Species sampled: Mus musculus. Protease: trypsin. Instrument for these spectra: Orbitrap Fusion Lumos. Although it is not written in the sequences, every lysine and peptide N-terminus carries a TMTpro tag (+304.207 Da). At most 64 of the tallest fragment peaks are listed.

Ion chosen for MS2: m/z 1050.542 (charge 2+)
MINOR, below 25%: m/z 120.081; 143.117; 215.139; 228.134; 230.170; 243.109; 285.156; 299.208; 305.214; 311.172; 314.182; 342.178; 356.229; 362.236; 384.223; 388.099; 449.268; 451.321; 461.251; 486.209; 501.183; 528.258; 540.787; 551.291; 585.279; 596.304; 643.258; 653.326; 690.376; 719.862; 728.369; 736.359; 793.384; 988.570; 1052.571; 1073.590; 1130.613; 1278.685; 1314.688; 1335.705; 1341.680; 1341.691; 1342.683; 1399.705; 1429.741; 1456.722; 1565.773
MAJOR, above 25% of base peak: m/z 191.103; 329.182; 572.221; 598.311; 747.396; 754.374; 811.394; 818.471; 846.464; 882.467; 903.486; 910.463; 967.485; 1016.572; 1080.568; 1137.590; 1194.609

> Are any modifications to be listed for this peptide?
Yes, this peptide has oxidation on M3.

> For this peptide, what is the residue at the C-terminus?
A, alanine.

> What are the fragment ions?
y2 +TA	191.10
b1 +G	362.24
b2 +S	449.27
b3 +M[Oxidation]	596.30
b4 +G	653.33
b5 +T	754.37
b6 +G	811.39
b7 +V	910.46
b8 +G	967.49
b9 +L	1080.57
b10 +G	1137.59
b11 +G	1194.61
b12 +F	1341.68
y18-18	1429.74
b5-64	690.38
b5-18	736.36
b6-64	747.40
b6-18	793.38
b7-64	846.46
b8-64	903.49
b9-64	1016.57
b10-64	1073.59
b11-64	1130.61
b16-18	1565.77
a7	882.47
a9	1052.57
int IT	215.14
int GLG	228.13
int GGAG	243.11
int GLGG	285.16
int GGIT	329.18
F immonium	120.08
tag ion	305.21

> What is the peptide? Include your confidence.
GSM[Oxidation]GTGVGLGGFGGAGVGGITA - 99%

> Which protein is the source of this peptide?
Keratin, type II cytoskeletal 8 (Krt8, P11679), residues 50 to 71.

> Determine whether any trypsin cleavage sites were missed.
It has none.